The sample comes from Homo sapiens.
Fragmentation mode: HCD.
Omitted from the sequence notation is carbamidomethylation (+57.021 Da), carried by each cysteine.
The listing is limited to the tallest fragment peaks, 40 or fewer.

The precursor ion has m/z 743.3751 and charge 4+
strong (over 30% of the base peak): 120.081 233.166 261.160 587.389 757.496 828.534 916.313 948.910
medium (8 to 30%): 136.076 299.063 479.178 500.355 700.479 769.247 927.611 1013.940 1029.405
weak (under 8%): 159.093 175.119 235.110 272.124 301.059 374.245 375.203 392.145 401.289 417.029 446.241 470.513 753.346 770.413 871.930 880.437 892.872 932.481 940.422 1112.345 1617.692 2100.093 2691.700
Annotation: y1 +R at 175.12 | y3 +IL at 401.29 | y4 +V at 500.36 | y5 +S at 587.39 | y6 +L at 700.48 | y7 +G at 757.50 | y8 +A at 828.53 | y9 +V at 927.61 | b2 +LF at 261.16 | b3 +N at 375.20 | b4 +A at 446.24 | b14++ at 753.35 | b17++ +FED at 948.91 | b18-NH3++ at 1013.94 | a2 at 233.17 | int SF at 235.11 | int FED at 392.15 | int SFED at 479.18 | imm. F at 120.08
First choice: LFNAFDTNHDGSVSFEDFVAGLSVILR
ID confidence: near certain, 99%
Modified residues: none
Formula: C135H200N34O42
Monoisotopic mass: 2969.4559 Da
Mass error: +5.2 ppm
Share of listed intensity explained: 74%
Source protein: A-type potassium channel modulatory protein KCNIP2 (KCNIP2, Q9NS61)
Protein positions: 148-174
Order not shown by the fragments: L1-F2, F5-S14, F15-D17